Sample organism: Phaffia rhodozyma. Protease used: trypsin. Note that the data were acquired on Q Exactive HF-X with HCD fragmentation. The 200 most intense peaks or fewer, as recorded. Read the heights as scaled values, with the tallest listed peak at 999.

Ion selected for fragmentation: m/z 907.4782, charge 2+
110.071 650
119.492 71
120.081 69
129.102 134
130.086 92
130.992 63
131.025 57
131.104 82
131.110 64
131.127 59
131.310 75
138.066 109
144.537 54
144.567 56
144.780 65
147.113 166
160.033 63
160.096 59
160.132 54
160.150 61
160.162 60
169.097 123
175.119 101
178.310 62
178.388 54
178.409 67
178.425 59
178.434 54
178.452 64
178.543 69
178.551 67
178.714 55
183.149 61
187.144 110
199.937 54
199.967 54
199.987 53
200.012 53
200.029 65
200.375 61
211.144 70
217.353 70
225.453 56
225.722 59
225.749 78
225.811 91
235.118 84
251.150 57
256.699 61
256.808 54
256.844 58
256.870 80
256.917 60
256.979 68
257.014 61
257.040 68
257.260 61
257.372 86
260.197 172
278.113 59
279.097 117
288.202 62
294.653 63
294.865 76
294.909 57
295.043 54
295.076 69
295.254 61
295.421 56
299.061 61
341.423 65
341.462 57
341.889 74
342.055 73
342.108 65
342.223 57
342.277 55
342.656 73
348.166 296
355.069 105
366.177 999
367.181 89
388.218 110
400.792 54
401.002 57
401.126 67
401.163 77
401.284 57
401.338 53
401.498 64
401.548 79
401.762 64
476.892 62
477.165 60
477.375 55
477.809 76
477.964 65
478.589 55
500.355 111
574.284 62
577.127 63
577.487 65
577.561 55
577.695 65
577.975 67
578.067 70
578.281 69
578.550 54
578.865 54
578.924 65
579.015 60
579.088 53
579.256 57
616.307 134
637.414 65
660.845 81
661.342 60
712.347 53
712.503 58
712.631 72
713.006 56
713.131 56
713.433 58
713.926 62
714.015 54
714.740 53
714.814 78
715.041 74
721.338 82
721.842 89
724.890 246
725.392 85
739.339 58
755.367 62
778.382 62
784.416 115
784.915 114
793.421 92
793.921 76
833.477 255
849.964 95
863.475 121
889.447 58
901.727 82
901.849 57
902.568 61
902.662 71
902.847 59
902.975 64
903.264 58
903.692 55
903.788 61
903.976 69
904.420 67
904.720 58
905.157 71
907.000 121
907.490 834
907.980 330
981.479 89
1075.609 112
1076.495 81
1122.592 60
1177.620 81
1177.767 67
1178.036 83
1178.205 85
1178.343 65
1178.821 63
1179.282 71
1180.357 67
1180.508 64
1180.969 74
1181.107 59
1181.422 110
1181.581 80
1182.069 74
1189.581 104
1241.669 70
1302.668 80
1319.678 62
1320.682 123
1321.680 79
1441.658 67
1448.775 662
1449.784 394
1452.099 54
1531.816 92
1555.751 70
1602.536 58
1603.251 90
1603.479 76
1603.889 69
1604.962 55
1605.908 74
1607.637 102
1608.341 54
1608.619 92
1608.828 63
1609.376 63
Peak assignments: 110.07 is imm. H, 120.08 is imm. F, 129.10 is y1-H2O, 130.09 is y1-NH3, 147.11 is y1, 260.20 is y2, 348.17 is b3-H2O, 366.18 is b3, 367.18 is b3 iso1, 574.28 is b9-H2O++, 616.31 is internal-PFEK[GG], 721.34 is b11++, 721.84 is b11++ iso1, 724.89 is y11++, 725.39 is y11++ iso1, 739.34 is b6, 784.42 is y12-H2O++, 784.92 is y12-H2O++ iso1, 793.42 is y12++, 793.92 is y12++ iso1, 833.48 is y7, 849.96 is y13++, 981.48 is b7, 1075.61 is y8, 1448.78 is y11, 1449.78 is y11 iso1
Potential peptides:
* DLHPFEK[GG]PSFEIIK 99%
PTMs: a diglycine remnant of ubiquitin on K7
Formula: C85H128N20O24
Theoretical neutral mass: 1812.9410 Da
Mass error: +0.4 ppm
Share of listed intensity explained: 29%
Bond coverage: 8 of 13
Protein's organism: Phaffia rhodozyma
Measured neutral mass: 1812.942 Da
Residues the ladder does not order: P4-E6, P8-E11